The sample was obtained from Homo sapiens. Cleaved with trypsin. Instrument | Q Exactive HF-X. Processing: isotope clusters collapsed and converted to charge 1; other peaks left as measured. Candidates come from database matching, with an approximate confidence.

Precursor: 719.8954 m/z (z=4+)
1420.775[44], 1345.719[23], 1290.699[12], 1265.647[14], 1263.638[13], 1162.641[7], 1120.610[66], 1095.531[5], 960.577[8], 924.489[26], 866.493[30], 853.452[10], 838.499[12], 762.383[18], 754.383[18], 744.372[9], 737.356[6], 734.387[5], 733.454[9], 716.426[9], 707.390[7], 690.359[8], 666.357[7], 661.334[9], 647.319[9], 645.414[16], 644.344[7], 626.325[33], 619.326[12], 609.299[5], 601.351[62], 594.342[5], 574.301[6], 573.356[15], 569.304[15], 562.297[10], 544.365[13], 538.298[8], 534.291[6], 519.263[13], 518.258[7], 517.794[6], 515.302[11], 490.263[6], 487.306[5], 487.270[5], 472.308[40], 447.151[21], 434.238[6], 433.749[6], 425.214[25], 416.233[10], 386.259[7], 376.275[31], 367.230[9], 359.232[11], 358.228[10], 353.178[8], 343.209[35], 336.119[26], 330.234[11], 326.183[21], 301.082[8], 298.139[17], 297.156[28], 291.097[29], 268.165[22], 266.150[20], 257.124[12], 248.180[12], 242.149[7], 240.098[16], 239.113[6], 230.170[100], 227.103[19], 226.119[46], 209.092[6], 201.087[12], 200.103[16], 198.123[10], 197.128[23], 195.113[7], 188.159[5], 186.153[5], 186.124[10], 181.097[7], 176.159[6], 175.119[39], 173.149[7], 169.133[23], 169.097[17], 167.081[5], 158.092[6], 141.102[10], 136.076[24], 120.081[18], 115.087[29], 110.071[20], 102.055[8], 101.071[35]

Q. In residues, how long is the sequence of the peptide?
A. Number of residues: 25.

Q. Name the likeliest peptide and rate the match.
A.
  NK[TMT6plex]EPPAPAQQLQPQPVAVQGPEPAR: confident

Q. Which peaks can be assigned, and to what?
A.
- y1, 175.119
- y3, 343.209
- y5, 569.304
- y6, 626.325
- y7, 754.383
- y8, 853.452
- y9, 924.489
- y11, 1120.610
- y13, 1345.719
- b2, 472.308
- b3, 601.351
- b6, 866.493
- b6^2+, 433.749
- b8^2+, 517.794
- b9, 1162.641
- b10, 1290.699
- y1-NH3, 158.092
- y3-NH3, 326.183
- y6-NH3, 609.299
- y7-NH3, 737.356
- a3, 573.356
- a6, 838.499
- int. PPA, 266.150
- int. PVA, 268.165
- int. PAQ, 297.156
- int. EPA, 298.139
- int. PAQQ, 425.214
- int. PPAPA, 434.238
- int. PAQQL, 538.298
- int. PPAPAQ, 562.297
- int. PAQQLQ, 666.357
- immonium Q, 101.071
- immonium E, 102.055
- intact tag, 230.170

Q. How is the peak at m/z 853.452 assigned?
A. The identity of the m/z 853.452 peak is y8: the last 8 residues (VQGPEPAR), charge 1+.

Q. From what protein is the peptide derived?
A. Putative divalent cation/proton antiporter TMEM165 (TMEM165, Q9HC07), residues 43 to 67.

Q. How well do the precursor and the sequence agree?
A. The mass error is +0.6 ppm, as the calculated m/z is 719.8950.

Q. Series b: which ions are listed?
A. b2, b3, b6, b8, b9 and b10.